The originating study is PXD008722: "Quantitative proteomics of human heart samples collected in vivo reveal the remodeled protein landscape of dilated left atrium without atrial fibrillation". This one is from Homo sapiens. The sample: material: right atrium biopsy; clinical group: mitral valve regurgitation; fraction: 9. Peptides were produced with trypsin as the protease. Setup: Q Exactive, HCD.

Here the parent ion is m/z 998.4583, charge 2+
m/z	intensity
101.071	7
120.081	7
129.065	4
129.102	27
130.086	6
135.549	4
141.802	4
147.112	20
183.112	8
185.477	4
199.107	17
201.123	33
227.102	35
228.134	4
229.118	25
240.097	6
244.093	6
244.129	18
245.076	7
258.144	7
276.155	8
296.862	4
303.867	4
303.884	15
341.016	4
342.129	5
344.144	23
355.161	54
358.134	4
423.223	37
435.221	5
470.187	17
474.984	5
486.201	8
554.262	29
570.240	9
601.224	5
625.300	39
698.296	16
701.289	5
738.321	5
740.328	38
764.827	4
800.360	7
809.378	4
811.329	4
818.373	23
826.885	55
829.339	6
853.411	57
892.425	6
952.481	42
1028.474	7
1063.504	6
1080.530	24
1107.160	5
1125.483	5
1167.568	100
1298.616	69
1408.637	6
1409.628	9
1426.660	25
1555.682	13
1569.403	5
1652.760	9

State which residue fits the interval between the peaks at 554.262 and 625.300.
The gap amounts to 71.038; the matching residue is alanine (A) at residue mass 71.037.

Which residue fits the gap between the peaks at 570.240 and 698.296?
Here the gap is 128.056, a match for glutamine (Q) with its residue mass of 128.059.

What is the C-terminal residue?
That is lysine (K).

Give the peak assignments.
y1 = 147.11, y2 = 276.16, y3 = 423.22, y4 = 554.26, y5 = 625.30, y6 = 740.33, y7 = 853.41, y8 = 952.48, y9 = 1080.53, y10 = 1167.57, y11 = 1298.62, y12 = 1426.66, y14 = 1652.76, y14++ = 826.89, b2 = 229.12, b3 = 344.14, b5 = 570.24, b6 = 698.30, b7 = 829.34, y1-H2O = 129.10, y1-NH3 = 130.09, y2-H2O = 258.14, y9-NH3 = 1063.50, y12-NH3 = 1409.63, y14-NH3++ = 818.37, b7-H2O = 811.33, b10-H2O = 1125.48, a2 = 201.12, internal-PE-CO = 199.11, internal-PE = 227.10, internal-QV = 228.13, internal-DPE = 342.13, internal-PEQ = 355.16, internal-DPEQ = 470.19, internal-PEQM = 486.20, internal-PEQMSQ = 701.29, imm Q = 101.07, imm F = 120.08

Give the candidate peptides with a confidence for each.
N(deam)LDPEQMSQVLDAMFEK
P(correct): 0.99
Close rivals: n/a

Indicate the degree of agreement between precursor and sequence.
We calculate m/z 998.4555, so the error is +2.8 ppm.

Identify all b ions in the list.
b2, b3, b5, b6 and b7.

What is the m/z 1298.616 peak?
m/z: 1298.616 | Ion: y11 | Description: the last 11 residues (MSQVLDAMFEK), charge 1+